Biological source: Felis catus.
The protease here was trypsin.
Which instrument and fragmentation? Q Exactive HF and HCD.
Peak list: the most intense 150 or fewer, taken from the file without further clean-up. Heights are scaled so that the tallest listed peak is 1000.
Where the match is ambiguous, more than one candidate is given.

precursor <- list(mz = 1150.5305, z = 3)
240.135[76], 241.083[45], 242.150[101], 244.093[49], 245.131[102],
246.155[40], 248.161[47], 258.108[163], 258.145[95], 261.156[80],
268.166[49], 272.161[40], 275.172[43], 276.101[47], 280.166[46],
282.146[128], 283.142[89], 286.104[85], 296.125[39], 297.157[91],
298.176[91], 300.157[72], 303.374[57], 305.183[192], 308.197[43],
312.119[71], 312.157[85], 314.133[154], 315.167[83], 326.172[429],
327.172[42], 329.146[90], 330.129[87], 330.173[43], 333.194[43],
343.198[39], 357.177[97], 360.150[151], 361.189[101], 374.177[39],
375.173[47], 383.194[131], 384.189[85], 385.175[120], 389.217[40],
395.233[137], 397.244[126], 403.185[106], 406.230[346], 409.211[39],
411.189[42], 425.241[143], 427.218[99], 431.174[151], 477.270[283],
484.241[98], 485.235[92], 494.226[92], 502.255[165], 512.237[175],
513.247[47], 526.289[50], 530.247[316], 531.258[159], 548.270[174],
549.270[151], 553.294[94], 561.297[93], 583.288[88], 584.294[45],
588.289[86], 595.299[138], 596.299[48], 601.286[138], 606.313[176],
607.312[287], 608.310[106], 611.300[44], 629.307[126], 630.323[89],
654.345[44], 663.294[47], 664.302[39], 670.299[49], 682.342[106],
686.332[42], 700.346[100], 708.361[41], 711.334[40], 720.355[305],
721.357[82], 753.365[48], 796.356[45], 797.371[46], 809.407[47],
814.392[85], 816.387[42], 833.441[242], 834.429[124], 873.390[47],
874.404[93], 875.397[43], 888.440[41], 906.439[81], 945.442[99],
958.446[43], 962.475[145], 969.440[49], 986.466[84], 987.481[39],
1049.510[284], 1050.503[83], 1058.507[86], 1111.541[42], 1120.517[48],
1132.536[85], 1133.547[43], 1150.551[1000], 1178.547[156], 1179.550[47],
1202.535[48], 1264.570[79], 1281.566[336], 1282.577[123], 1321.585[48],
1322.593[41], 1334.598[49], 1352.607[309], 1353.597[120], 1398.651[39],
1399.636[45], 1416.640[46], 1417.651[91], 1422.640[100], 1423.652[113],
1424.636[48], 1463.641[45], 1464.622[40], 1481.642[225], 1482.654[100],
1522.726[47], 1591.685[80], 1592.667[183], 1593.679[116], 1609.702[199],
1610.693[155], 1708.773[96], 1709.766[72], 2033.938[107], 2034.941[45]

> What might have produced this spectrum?
VTEEAVANMAEGLTPDLVQEACESELNEATGTK (almost certain, 99%)

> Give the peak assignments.
242.150 internal AVA
244.093 internal NE
248.161 y2
258.108 internal QE
272.161 internal GLT
282.146 internal EAV-H2O
296.125 internal TPD-H2O
300.157 internal EAV
305.183 y3
312.119 internal EEA-H2O
312.157 b3-H2O
314.133 internal TPD
326.172 internal PDL
327.172 internal PDL isotope
329.146 internal QEA
330.129 internal EEA
330.173 b3
357.177 internal VQE
406.230 y4
425.241 internal PDLV
427.218 internal LTPD
477.270 y5
502.255 a5
512.237 b5-H2O
530.247 b5
588.289 y6-H2O
606.313 y6
611.300 b6-H2O
629.307 b6
682.342 b7-H2O
700.346 b7
720.355 y7
721.357 y7 isotope
796.356 y15-H2O 2+
797.371 b8-NH3
814.392 b8
833.441 y8
945.442 b9
962.475 y9
1049.510 y10
1178.547 y11
1179.550 y11 isotope
1202.535 b12
1281.566 y12
1282.577 y12 isotope
1334.598 y13-H2O
1352.607 y13
1398.651 b14-H2O
1399.636 b14-NH3
1463.641 y14-H2O
1464.622 y14-NH3
1481.642 y14
1482.654 y14 isotope
1591.685 y15-H2O
1592.667 y15-NH3
1593.679 y15-NH3 isotope
1609.702 y15
1610.693 y15 isotope
1708.773 y16
1709.766 y16 isotope
2033.938 y19
2034.941 y19 isotope

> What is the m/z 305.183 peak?
The annotation at m/z 305.183 is y3, which stands for the last 3 residues (GTK), charge 1+.

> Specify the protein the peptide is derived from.
Reticulon (RTN4, A0ABI7VS56), residues 537 to 569.

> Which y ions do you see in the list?
y2, y3, y4, y5, y6, y7, y8, y9, y10, y11, y12, y13, y14, y15, y16 and y19.

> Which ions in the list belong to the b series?
b3, b5, b6, b7, b8, b9 and b12.